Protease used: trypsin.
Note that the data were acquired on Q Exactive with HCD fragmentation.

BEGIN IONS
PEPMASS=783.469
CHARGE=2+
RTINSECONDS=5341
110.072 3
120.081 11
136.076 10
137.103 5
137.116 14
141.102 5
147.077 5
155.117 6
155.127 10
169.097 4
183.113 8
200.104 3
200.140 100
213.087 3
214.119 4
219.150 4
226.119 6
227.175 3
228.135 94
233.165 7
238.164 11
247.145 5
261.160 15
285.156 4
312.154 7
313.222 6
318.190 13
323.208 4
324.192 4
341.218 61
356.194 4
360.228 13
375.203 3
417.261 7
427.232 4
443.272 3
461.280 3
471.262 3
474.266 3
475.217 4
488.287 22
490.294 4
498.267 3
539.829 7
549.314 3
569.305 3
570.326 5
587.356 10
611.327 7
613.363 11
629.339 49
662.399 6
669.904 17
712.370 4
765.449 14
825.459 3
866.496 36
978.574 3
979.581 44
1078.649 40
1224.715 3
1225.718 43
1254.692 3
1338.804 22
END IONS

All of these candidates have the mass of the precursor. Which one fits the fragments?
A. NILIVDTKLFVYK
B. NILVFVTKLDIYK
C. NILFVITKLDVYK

C, that is, NILFVITKLDVYK.

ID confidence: confident, 99%
Fragment assignments:
200.14	a2
228.14	b2
341.22	b3
979.58	y8
1225.72	y10
1078.65	y9
866.50	y7
1338.80	y11
488.29	b4
669.90	y11^2
261.16	int. LF
765.45	y6
360.23	int. LFV
613.36	y10^2
120.08	imm(F)
136.08	imm(Y)
587.36	b5
233.17	int. LF-CO
539.83	y9^2
313.22	a3
247.15	int. FV
570.33	b5-NH3
490.29	y8^2
219.15	int. FV-CO
324.19	b3-NH3
323.21	b3-H2O
227.18	int. IL
471.26	b4-NH3